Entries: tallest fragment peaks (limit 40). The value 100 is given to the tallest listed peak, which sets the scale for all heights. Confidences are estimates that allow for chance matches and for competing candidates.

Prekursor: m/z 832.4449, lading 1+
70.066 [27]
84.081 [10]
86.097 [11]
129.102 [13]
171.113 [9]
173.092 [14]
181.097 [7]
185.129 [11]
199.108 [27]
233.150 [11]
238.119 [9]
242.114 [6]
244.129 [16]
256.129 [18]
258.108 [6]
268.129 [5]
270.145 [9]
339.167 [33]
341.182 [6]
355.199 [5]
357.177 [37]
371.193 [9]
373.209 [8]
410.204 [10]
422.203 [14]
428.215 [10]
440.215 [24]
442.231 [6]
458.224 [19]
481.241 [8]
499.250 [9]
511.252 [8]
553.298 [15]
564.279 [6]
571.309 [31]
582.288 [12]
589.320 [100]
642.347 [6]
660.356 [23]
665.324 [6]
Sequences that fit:
1) TAAPTGTTI	99%
Precursor error: +4.6 ppm | Share of listed intensity explained: 69% | Bond coverage: 6 of 8 | Measured neutral mass: 831.438 Da | Residues whose order the peaks leave open: T1-A2, T8-I9
Peak identities: 233.150 (y2 +TI) | 589.320 (y6) | 660.356 (y7 +A) | 173.092 (b2 +TA) | 244.129 (b3 +A) | 341.182 (b4 +P) | 442.231 (b5 +T) | 499.250 (b6 +G) | 373.209 (y4-H2O) | 571.309 (y6-H2O) | 642.347 (y7-H2O) | 481.241 (b6-H2O) | 582.288 (b7-H2O) | 171.113 (int PT-CO) | 181.097 (int PT-H2O) | 199.108 (int PT) | 238.119 (int PTG-H2O) | 256.129 (int PTG) | 270.145 (int APT) | 357.177 (int PTGT) | 458.224 (int PTGTT) | 70.066 (imm. P) | 86.097 (imm. L/I)

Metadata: Sample organism: Homo sapiens. The spectra come from peptides that were not subjected to protease digestion. The peptide ions were fragmented by HCD; the mass spectrometer was Q Exactive HF.